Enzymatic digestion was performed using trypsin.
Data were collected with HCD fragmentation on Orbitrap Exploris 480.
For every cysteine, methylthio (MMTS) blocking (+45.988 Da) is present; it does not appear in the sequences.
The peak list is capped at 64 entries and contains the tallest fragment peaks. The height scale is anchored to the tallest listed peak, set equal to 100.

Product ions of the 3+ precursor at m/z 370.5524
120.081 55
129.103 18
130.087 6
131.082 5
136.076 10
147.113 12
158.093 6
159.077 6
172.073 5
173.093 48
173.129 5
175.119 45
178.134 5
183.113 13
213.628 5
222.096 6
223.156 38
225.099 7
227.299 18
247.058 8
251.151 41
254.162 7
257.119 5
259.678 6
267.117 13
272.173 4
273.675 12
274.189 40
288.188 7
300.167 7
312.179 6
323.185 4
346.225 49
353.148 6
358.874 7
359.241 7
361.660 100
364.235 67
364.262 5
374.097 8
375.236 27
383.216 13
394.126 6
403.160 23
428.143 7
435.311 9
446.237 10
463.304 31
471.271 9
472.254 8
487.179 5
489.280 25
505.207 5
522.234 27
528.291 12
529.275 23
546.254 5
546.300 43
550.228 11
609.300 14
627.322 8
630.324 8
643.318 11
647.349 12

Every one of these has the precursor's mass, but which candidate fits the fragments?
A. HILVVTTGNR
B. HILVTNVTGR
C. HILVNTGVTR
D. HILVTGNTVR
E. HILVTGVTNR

D, that is, HILVTGNTVR. Counting the matched b and y ions gives 5 for A, 6 for B, 6 for C, 9 for D and 7 for E.

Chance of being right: 0.99
Fragment assignments:
mz,ion
175.119,y1
274.189,y2
375.236,y3
489.280,y4
546.300,y5
647.349,y6
251.151,b2
364.235,b3
463.304,b4
158.093,y1-NH3
471.271,y4-H2O
472.254,y4-NH3
528.291,y5-H2O
529.275,y5-NH3
630.324,y6-NH3
346.225,b3-H2O
273.675,b5-H2O++
223.156,a2
435.311,a4
131.082,int(TG-CO)
159.077,int(TG)
172.073,int(GN)